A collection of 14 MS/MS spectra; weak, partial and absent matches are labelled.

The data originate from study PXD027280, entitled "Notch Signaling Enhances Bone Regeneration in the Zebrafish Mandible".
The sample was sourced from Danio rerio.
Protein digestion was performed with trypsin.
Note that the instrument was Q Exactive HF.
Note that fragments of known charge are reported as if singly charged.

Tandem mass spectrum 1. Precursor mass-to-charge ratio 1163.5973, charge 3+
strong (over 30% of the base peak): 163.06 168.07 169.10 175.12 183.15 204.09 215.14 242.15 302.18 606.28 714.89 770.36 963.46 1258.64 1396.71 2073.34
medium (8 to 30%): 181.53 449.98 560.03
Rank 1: unidentified
Measured neutral mass: 3487.770 Da

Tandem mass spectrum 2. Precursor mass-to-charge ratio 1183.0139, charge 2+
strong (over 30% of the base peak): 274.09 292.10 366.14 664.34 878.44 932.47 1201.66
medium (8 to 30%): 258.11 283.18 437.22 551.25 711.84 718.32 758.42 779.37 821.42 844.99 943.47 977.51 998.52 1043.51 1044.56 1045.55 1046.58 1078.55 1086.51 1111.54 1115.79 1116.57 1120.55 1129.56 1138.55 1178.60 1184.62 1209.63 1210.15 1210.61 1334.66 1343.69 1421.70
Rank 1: unassigned
Measured neutral mass: 2364.013 Da

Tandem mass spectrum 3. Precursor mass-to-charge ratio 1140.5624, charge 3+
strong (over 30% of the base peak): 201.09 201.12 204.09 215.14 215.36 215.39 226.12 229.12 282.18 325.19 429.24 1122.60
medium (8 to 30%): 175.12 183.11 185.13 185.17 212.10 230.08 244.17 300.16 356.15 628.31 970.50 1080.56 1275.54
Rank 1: not identified
Measured neutral mass: 3418.665 Da

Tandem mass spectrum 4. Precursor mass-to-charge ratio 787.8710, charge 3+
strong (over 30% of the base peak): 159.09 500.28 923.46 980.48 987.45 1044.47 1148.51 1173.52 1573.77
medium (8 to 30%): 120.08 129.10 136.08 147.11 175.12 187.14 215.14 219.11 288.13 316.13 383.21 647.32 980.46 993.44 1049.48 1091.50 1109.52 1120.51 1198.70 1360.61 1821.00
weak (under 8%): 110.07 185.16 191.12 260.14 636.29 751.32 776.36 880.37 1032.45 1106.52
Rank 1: no confident match
Measured neutral mass: 2360.591 Da

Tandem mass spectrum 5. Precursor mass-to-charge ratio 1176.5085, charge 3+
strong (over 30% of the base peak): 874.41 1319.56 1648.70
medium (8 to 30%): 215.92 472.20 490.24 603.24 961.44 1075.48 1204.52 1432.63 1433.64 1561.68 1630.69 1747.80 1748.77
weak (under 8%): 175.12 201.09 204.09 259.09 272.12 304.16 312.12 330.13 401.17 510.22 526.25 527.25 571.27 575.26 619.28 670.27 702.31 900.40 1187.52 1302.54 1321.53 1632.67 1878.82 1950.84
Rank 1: none found
Measured neutral mass: 3526.504 Da

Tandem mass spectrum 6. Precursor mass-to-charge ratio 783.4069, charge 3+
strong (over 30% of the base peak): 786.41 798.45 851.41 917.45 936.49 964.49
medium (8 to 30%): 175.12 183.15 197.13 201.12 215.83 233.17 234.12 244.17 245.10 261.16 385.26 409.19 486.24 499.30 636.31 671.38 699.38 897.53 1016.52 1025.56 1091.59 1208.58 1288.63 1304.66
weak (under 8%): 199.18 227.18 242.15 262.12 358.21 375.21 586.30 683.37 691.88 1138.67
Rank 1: VTNQFNFIDRASQTLNNLPR, fair
Measured neutral mass: 2347.199 Da
Fragment assignments:
964.49,b8
936.49,a8
851.41,b7
175.12,y1
409.19,int(FNF)
201.12,b2
385.26,y3
499.30,y4
375.21,int(NFI)

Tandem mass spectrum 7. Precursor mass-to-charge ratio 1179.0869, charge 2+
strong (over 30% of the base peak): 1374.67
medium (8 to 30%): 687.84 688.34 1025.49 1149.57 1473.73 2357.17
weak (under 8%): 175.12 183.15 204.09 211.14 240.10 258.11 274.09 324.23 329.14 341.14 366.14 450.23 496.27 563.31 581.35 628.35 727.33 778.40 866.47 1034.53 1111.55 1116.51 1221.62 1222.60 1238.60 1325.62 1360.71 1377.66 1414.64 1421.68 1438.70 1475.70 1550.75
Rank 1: none found
Measured neutral mass: 2356.159 Da

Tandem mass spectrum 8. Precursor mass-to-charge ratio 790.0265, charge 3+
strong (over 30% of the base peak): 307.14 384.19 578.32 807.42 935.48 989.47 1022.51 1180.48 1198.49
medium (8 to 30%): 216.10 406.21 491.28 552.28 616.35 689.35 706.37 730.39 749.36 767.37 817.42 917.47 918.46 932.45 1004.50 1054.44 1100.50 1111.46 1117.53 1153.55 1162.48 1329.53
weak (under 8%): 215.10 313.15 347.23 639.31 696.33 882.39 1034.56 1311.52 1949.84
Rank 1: RMVNEEEEEAENTIGSGATSSK, tentative
Measured neutral mass: 2367.058 Da
Fragment assignments:
1022.51,y11
807.42,y9
307.14,b5-NH3^2+
1004.50,y11-H2O
1111.46,b21^2+
216.10,int(SGA)
1329.53,b11-NH3

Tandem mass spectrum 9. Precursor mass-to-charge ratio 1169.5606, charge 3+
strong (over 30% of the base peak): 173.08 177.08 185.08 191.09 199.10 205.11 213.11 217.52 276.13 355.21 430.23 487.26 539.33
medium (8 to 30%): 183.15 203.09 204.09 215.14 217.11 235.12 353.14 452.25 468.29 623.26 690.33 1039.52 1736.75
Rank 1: none found
Measured neutral mass: 3505.660 Da

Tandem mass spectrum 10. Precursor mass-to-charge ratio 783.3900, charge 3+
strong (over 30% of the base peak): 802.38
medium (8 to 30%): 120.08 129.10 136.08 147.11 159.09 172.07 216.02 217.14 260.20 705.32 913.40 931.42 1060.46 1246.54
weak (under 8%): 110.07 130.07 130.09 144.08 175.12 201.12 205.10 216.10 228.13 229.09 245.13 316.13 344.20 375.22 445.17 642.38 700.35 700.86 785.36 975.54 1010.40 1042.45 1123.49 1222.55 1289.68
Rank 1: unassigned
Measured neutral mass: 2347.148 Da

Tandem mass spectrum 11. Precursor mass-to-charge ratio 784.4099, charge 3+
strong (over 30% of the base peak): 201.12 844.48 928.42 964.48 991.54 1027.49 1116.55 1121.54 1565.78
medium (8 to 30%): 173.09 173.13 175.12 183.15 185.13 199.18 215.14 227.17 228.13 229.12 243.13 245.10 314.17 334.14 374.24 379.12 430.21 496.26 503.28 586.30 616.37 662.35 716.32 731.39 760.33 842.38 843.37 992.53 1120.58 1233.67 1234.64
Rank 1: unassigned
Measured neutral mass: 2350.208 Da

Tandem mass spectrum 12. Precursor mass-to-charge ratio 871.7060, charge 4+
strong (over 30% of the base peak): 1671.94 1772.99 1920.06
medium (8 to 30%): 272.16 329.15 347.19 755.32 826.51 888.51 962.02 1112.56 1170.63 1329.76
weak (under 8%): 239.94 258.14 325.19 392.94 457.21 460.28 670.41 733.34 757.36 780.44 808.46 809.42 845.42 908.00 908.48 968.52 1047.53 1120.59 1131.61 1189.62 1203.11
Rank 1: no confident match
Measured neutral mass: 3482.795 Da

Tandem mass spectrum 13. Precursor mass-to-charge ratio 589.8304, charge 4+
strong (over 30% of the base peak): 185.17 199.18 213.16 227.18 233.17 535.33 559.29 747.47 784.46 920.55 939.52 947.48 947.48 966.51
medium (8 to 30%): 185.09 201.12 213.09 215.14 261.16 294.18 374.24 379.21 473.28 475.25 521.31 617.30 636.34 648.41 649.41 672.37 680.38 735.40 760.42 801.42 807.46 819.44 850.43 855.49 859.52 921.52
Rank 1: LIIPSLSRPTISMPDVDFNLK, good
Mods: none
Intensity explained: 24%
Backbone bonds with an ion: 7 of 20
Measured neutral mass: 2355.292 Da
Fragment assignments:
227.18,b2
199.18,a2
947.48,y8
850.43,y7
636.34,y5
521.31,y4
261.16,y4^2+
374.24,y3
735.40,y6

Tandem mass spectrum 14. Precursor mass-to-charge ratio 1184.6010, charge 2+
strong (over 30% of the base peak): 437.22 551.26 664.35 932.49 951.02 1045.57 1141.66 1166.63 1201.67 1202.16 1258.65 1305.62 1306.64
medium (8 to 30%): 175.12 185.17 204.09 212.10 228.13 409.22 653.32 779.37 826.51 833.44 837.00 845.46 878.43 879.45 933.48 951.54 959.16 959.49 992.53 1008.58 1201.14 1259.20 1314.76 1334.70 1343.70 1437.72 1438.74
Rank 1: no peptide assigned
Measured neutral mass: 2367.187 Da